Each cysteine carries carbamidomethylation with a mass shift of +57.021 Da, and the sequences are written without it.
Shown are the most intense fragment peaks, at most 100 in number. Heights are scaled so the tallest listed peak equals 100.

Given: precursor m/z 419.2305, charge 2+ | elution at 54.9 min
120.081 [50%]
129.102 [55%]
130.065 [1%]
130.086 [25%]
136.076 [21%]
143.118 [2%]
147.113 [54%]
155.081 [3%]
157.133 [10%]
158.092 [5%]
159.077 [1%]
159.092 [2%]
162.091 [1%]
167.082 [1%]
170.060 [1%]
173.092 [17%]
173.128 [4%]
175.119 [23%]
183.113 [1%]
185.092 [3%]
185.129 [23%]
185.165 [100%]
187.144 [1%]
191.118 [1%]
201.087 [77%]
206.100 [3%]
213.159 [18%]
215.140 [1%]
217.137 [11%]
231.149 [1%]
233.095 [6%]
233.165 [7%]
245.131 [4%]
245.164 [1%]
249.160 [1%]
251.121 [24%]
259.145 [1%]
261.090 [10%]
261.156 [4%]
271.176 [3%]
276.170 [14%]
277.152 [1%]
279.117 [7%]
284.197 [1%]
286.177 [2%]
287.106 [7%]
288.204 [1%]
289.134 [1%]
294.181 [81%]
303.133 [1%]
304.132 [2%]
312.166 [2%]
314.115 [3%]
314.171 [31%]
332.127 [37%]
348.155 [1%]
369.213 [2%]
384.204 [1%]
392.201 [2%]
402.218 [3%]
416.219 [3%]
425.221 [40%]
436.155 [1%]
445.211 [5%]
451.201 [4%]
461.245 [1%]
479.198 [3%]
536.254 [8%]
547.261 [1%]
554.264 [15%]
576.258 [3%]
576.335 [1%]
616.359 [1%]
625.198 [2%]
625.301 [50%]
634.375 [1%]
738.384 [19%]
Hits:
1. VLAEMFK	99%
Modified residues: none | Monoisotopic mass: 836.4466 Da | Mass error: -0.2 ppm | Cleavages seen: 6 of 6 | Source protein: Pyruvate kinase (pyk, Q73JX8) | Residues: 19-25 | Protein's organism: Treponema denticola
Peak identities:
- Imm-F, 120.081
- y1-H2O, 129.102
- y1-NH3, 130.086
- y1, 147.113
- int(LA-CO), 157.133
- int(AE-CO), 173.092
- int(LA), 185.129
- a2, 185.165
- int(AE), 201.087
- b2, 213.159
- int(EM-CO), 233.095
- int(MF-CO), 251.121
- int(EM), 261.090
- y2-H2O, 276.170
- y2-NH3, 277.152
- int(MF), 279.117
- b3, 284.197
- y2, 294.181
- int(AEM-H2O), 314.115
- int(LAE), 314.171
- int(AEM), 332.127
- y3, 425.221
- int(LAEM), 445.211
- int(AEMF), 479.198
- y4-H2O, 536.254
- y4, 554.264
- y5, 625.301
- y6, 738.384

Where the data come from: Sample source (organism): Treponema denticola ATCC 35405. Recorded for this sample: strain: ATCC 35405. Protein digestion was performed with trypsin. Measurements were performed with Q Exactive as the instrument.